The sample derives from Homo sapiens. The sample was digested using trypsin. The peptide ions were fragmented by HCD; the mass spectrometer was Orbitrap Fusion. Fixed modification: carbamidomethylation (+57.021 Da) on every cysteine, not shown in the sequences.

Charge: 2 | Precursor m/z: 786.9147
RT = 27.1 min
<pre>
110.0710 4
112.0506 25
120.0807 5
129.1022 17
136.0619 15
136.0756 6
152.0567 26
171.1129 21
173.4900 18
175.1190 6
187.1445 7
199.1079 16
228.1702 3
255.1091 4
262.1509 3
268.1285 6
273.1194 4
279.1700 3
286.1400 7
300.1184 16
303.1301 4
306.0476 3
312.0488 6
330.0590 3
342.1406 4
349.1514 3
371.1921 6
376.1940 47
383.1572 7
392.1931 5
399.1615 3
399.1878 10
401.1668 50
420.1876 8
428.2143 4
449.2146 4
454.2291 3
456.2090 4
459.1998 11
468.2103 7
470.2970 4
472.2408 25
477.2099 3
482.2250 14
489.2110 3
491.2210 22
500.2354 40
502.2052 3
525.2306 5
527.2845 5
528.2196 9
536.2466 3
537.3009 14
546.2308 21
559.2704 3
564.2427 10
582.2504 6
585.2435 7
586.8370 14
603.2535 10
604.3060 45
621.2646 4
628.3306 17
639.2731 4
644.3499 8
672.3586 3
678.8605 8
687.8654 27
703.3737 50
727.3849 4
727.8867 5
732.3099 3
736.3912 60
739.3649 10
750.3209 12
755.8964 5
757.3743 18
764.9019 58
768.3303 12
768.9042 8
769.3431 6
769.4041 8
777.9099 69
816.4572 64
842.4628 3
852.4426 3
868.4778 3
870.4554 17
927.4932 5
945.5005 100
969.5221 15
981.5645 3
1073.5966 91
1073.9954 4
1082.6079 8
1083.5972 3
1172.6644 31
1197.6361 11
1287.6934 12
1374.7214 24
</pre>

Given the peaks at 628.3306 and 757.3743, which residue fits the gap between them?
With a residue mass of 129.0426, glutamate (E) matches the gap of 129.0437.

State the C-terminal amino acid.
R (arginine).

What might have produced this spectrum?
TPSDVKELVLDNSR
Est. probability: 99%
Alternative assignments: none found

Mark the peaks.
m/z 945.5005: y8
m/z 1073.5966: y9
m/z 777.9099: precursor-H2O²⁺
m/z 816.4572: y7
m/z 736.3912: y13²⁺
m/z 401.1668: b4
m/z 703.3737: y6
m/z 376.1940: y3
m/z 604.3060: y5
m/z 500.2354: b5
m/z 1172.6644: y10
m/z 687.8654: y12²⁺
m/z 472.2408: a5
m/z 1374.7214: y12
m/z 491.2210: y4
m/z 171.1129: a2
m/z 757.3743: b7
m/z 628.3306: b6
m/z 870.4554: b8
m/z 300.1184: int(PSD)
m/z 199.1079: b2
m/z 969.5221: b9
m/z 482.2250: b5-H2O
m/z 586.8370: y10²⁺
m/z 537.3009: y9²⁺
m/z 1287.6934: y11
m/z 1197.6361: b11
m/z 399.1878: int(PSDV)
m/z 739.3649: b7-H2O
m/z 678.8605: y12-H2O²⁺
m/z 1082.6079: b10
m/z 644.3499: y11²⁺
m/z 286.1400: b3
m/z 383.1572: b4-H2O
m/z 175.1190: y1
m/z 268.1285: b3-H2O
m/z 927.4932: y8-H2O
m/z 527.2845: int(PSDVK)
m/z 727.8867: y13-H2O²⁺ M+1
m/z 727.3849: y13-H2O²⁺
m/z 470.2970: int(VKEL)
m/z 852.4426: b8-H2O
m/z 228.1702: int(VK)
m/z 262.1509: y2
m/z 842.4628: a8